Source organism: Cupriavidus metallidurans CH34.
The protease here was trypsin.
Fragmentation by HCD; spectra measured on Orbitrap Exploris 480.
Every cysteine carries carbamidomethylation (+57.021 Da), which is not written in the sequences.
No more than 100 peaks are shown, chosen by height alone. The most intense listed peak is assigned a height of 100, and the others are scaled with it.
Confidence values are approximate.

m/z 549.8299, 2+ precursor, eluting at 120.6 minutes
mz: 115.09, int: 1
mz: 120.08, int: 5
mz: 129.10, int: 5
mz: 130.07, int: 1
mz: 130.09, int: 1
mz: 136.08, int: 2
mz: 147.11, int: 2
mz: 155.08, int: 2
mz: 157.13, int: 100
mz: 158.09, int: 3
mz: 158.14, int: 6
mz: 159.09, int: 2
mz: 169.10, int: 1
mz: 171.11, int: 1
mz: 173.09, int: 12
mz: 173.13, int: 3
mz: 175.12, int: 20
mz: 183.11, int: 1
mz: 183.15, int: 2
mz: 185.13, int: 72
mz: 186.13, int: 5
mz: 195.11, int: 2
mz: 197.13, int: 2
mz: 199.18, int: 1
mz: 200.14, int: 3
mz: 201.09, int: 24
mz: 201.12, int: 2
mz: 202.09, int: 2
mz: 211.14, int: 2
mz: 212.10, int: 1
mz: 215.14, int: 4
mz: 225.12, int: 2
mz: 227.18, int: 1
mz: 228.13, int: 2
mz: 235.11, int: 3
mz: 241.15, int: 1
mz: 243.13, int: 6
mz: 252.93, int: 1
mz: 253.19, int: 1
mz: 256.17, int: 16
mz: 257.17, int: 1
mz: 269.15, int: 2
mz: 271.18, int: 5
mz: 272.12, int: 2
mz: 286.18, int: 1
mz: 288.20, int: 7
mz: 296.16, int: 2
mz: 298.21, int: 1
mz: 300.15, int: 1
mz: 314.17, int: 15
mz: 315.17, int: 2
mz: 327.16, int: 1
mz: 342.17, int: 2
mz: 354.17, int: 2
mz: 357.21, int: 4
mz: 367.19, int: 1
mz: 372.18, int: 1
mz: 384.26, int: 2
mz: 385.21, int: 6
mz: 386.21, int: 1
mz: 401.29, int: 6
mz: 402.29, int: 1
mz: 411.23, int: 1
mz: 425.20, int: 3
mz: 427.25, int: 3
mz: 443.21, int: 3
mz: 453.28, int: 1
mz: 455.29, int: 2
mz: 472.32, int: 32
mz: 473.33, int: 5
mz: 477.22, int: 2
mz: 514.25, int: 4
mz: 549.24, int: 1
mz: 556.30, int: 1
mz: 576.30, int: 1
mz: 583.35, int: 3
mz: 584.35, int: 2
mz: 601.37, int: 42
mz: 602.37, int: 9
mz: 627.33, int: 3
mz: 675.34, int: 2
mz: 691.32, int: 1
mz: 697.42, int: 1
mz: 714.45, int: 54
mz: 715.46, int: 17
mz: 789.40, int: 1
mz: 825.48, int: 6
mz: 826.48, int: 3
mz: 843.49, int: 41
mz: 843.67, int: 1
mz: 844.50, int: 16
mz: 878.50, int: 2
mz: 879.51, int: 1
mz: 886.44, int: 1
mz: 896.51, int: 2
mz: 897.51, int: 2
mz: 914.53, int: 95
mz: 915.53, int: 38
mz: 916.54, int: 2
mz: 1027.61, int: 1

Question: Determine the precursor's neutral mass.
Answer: Mass (neutral) 1097.645 Da, computed as (m/z − 1.00728) × 2.

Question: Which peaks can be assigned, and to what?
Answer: 157.13 a2 | 158.09 y1-17 | 158.14 a2 13C | 173.09 int AE-28 | 175.12 y1 | 185.13 b2 | 186.13 b2 13C | 199.18 int LL-28 | 201.09 int AE | 202.09 int AE 13C | 215.14 int EL-28 | 225.12 int EL-18 | 227.18 int LL | 243.13 int EL | 256.17 b3 | 257.17 b3 13C | 271.18 y2-17 | 288.20 y2 | 296.16 int LAE-18 | 298.21 int ALL | 314.17 int LAE | 315.17 int LAE 13C | 354.17 int ELE-18 | 357.21 a4 | 367.19 b4-18 | 372.18 int ELE | 384.26 y3-17 | 385.21 b4 | 386.21 b4 13C | 401.29 y3 | 402.29 y3 13C | 427.25 int LAEL | 443.21 int AELE | 455.29 y4-17 | 472.32 y4 | 473.33 y4 13C | 583.35 y5-18 | 601.37 y5 | 602.37 y5 13C | 627.33 b6 | 697.42 y6-17 | 714.45 y6 | 715.46 y6 13C | 825.48 y7-18 | 826.48 y7-18 13C | 843.49 y7 | 844.50 y7 13C | 914.53 y8 | 915.53 y8 13C | 916.54 y8 13C2 | 1027.61 y9

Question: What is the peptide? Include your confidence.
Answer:
#1 ALAELEALLR [99%]

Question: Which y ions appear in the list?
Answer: y1, y2, y3, y4, y5, y6, y7, y8 and y9.

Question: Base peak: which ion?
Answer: The annotation at m/z 157.13 is a2, which stands for the first 2 residues (AL), charge 1+, minus CO.

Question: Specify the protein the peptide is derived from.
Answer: Adenosylmethionine-8-amino-7-oxononanoate aminotransferase (bioA, Q1LS76), residues 230 to 239.

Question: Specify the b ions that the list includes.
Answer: b2, b3, b4 and b6.